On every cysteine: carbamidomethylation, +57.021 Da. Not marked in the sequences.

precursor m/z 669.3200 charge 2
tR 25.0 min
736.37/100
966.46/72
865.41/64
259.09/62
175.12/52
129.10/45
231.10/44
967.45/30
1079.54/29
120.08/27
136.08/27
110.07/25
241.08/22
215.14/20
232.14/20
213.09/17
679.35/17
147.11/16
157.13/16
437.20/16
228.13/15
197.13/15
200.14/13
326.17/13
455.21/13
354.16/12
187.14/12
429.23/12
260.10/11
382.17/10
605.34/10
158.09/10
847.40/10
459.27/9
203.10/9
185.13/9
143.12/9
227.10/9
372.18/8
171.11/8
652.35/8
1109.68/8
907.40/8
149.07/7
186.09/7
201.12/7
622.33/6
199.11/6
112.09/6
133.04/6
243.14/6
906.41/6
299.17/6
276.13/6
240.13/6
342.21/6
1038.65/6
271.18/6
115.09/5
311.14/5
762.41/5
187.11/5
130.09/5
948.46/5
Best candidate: EELTEGGYNIGR
Posterior probability: 99%
Theoretical neutral mass: 1336.6259 Da
Explained intensity: 62%
Backbone bonds with an ion: 9 of 11
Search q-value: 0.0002
Observed mass: 1336.625 Da
Order not fixed by the main ion series: N9-I10
Peak annotations: 175.12 y1; 232.14 y2; 459.27 y4; 622.33 y5; 679.35 y6; 736.37 y7; 865.41 y8; 966.46 y9; 1079.54 y10; 259.09 b2; 372.18 b3; 158.09 y1-NH3; 847.40 y8-H2O; 241.08 b2-H2O; 354.16 b3-H2O; 455.21 b4-H2O; 231.10 a2; 143.12 IG-CO internal; 171.11 IG internal; 187.14 LT-CO internal; 197.13 LT-H2O internal; 200.14 NI-CO internal; 215.14 LT internal; 228.13 NI internal; 112.09 R-NH3 immonium; 136.08 Y immonium

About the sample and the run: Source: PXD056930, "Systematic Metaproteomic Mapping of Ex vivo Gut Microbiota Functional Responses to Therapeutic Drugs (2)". Recorded for this sample: organism: human gut metagenome; material: feces (ex vivo cultured gut microbiota). Protease: trypsin. For these measurements the instrument was Orbitrap Exploris 480 and fragmentation was done by HCD.